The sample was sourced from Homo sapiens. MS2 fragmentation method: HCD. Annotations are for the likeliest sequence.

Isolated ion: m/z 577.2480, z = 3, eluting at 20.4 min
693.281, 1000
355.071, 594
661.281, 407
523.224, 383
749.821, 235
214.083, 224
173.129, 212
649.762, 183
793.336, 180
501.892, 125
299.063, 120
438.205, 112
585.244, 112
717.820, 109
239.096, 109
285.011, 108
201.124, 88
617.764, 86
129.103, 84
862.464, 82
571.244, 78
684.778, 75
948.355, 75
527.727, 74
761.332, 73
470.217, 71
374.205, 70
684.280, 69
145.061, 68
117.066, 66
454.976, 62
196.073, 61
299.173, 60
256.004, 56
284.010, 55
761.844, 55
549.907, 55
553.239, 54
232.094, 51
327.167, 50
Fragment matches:
117.07,a2
129.10,y1-H2O
145.06,b2
173.13,int SL-CO
201.12,int SL
214.08,b3-H2O
232.09,b3
327.17,b4-H2O
374.21,y4-CH4SO
438.21,y4
470.22,y8^2
527.73,y9^2
553.24,y5
571.24,precursor-H2O^3
585.24,y10^2
617.76,y11-CH4SO^2
649.76,y11^2
661.28,y12-CH4SO^2
684.28,y12-H2O^2
684.78,y12-NH3^2
693.28,y12^2
717.82,y13-CH4SO^2
749.82,y13^2
793.34,y14^2
Interpretation: GSSLSEDDTERDM[Oxidation]GSK, 99%
Elemental formula: C65H108N20O33S | Calculated mass: 1728.7108 Da | Error: +6.5 ppm | Bond coverage: 9 of 15 | Taxon: Homo sapiens | Measured neutral mass: 1728.722 Da